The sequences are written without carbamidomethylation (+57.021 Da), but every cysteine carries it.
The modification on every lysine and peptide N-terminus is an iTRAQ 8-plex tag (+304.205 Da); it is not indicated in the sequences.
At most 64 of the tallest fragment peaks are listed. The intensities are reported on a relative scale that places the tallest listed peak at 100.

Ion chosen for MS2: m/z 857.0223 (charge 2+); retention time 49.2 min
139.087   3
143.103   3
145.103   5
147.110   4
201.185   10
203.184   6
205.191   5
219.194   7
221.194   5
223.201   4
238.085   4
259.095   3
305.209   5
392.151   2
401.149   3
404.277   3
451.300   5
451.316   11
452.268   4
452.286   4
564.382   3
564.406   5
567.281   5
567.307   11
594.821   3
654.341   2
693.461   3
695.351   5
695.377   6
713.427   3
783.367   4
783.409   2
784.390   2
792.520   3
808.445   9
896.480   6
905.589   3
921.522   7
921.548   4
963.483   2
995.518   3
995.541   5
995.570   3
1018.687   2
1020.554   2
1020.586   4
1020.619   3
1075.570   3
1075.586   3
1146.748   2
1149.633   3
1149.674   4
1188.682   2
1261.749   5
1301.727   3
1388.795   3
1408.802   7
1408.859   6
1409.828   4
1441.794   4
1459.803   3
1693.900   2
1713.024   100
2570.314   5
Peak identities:
y1: 451.316
y2: 564.406
y3: 693.461
y4: 792.520
y5: 905.589
y6: 1018.687
y7: 1146.748
y8: 1261.749
b1: 452.286
b2: 567.307
b3: 695.377
b4: 808.445
b5: 921.548
b6: 1020.619
b7: 1149.633
Peptide call: FDQLLVELK (99%)
Error: -1.9 ppm; Share of listed intensity explained: 20%; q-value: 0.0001; From protein: ATP synthase subunit d, mitochondrial (Ahy_A09g041504, A0A444XT34); Location: 103-111; Protein's organism: Arachis hypogaea; Measured neutral mass: 1712.030 Da; Stretches of unproven order: none

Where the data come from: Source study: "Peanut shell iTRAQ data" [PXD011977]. Material from Arachis hypogaea was analysed. The sample: run type: fraction series; material: shell; extract: high-pH reversed-phase peptide fraction; itraq channels: mixed treatment conditions. Proteins were cut into peptides with trypsin. The data come from TripleTOF 5600.